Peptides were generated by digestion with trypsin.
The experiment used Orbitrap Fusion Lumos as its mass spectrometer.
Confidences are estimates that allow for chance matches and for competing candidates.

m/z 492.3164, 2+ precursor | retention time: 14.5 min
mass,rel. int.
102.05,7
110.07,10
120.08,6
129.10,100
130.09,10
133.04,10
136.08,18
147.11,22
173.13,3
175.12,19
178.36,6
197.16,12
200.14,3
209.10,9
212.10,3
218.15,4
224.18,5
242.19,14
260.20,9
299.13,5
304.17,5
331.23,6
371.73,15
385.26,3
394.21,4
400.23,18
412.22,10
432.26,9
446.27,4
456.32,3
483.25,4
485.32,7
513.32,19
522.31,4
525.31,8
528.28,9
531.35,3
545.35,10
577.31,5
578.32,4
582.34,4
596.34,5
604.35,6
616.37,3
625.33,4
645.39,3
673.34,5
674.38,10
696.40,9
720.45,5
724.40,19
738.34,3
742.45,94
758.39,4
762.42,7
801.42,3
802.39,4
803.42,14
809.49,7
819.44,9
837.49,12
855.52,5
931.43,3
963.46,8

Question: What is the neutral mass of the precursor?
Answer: 982.618 Da, where the mass equals 2 times (m/z − 1.00728).

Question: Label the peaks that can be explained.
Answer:
147.11,y1
218.15,y2
331.23,y3
531.35,y5
645.39,y6
742.45,y7
371.73,y7^2+
242.19,b2
129.10,y1-18
130.09,y1-17
200.14,y2-18
224.18,b2-18
299.13,internal PNS
412.22,internal IPNS
525.31,internal PNSII
596.34,internal PNSIIA

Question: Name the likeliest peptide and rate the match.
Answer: KIPNSIIAK [99%]
Another precursor seems to contribute: RTAAIC[Carbamidomethyl]EELKER [z=3] - y1 175.12, b4 400.23, y3 432.26, b5 513.32, b6 673.34, y5 674.38, b7 802.39, y6 803.42, b8 931.43, y7 963.46